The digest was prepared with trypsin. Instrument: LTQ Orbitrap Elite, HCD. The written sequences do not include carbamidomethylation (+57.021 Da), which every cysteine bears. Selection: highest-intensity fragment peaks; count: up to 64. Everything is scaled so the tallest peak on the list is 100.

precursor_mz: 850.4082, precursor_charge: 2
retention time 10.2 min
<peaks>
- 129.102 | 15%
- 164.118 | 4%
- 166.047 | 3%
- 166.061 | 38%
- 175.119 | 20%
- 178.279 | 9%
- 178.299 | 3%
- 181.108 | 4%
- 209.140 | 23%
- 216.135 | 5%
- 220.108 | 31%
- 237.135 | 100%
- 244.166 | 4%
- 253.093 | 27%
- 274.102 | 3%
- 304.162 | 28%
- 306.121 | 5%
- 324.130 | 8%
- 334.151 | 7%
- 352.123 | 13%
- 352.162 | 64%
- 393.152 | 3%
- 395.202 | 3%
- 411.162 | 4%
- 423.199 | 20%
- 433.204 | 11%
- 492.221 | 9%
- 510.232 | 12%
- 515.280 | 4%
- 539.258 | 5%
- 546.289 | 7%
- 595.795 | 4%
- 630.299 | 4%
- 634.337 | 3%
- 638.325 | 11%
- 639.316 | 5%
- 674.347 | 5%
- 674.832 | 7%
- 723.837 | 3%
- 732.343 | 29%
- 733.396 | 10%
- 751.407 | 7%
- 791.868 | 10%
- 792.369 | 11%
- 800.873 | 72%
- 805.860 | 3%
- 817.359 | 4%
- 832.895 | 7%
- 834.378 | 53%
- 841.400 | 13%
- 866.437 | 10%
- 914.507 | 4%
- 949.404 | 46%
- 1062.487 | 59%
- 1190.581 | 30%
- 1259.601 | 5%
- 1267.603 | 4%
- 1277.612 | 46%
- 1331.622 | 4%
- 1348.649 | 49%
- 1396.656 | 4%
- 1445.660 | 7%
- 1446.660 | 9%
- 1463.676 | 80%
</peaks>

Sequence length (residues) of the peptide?
It contains 14 residues.

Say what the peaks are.
175.12 = y1 +R, 304.16 = y2 +E, 433.20 = y3 +E, 546.29 = y4 +L, 674.35 = y5 +Q, 834.38 = y6 +C, 949.40 = y7 +D, 1062.49 = y8 +L, 1190.58 = y9 +K, 595.80 = y9(2+), 1277.61 = y10 +S, 639.32 = y10(2+), 1348.65 = y11 +A, 674.83 = y11(2+), 1463.68 = y12 +D, 732.34 = y12(2+), 800.87 = y13(2+) +H, 237.14 = b2 +VH, 352.16 = b3 +D, 423.20 = b4 +A, 510.23 = b5 +S, 638.33 = b6 +K, 751.41 = b7 +L, 866.44 = b8 +D, 1267.60 = b11 +CQL, 1396.66 = b12 +E, 817.36 = y6-17, 1259.60 = y10-18, 1331.62 = y11-17, 1445.66 = y12-18, 1446.66 = y12-17, 723.84 = y12-17(2+), 791.87 = y13-18(2+), 334.15 = b3-18, 492.22 = b5-18, 733.40 = b7-18, 209.14 = a2, 395.20 = a4, 841.40 = precursor-18(2+), 216.14 = internal SK, 253.09 = internal HD, 274.10 = internal DAS, 324.13 = internal HDA, 411.16 = internal HDAS, 792.37 = y13-18(2+) 13C

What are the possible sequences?
VHDASKLDCQLEER (confident, 99%)